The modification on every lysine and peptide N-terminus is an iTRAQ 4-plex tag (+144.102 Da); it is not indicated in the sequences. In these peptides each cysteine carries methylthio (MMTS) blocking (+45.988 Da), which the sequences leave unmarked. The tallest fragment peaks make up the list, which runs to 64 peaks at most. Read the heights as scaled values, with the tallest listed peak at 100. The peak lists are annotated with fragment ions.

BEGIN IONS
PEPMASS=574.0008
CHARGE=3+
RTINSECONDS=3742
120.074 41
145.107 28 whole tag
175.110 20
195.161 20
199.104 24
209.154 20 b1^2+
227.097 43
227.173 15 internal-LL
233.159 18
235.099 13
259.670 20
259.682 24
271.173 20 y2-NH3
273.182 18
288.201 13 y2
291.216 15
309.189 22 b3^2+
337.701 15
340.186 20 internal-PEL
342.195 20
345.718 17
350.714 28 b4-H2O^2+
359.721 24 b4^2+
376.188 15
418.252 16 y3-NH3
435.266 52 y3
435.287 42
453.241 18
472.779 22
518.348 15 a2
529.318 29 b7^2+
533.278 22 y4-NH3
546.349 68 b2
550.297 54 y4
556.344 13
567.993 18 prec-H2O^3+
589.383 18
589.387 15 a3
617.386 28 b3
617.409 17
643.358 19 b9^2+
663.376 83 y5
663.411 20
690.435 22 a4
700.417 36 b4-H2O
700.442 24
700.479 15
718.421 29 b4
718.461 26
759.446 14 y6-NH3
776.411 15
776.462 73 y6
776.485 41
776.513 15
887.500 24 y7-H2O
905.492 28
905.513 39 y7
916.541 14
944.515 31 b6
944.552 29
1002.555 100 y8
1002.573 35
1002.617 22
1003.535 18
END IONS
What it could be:
1. KEATPELLDFIR, probability 99%
PTMs: only the fixed ones | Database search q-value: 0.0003 | Order not fixed by the main ion series: I11-R12

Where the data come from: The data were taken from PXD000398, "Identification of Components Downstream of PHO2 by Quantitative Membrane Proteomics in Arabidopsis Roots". The sample was prepared from Arabidopsis thaliana. The study searched for proteins downstream of the ubiquitin-conjugating enzyme PHO2 in Arabidopsis roots. It used iTRAQ-labelled quantitative membrane proteomics, comparing wild type and the pho2 mutant under two phosphate growth conditions, with SCX-fractionated replicate sets. Sample conditions: material: root; fraction: SCX fraction 48. Digestion of the proteins employed trypsin. Tandem mass spectra were obtained on TripleTOF 5600.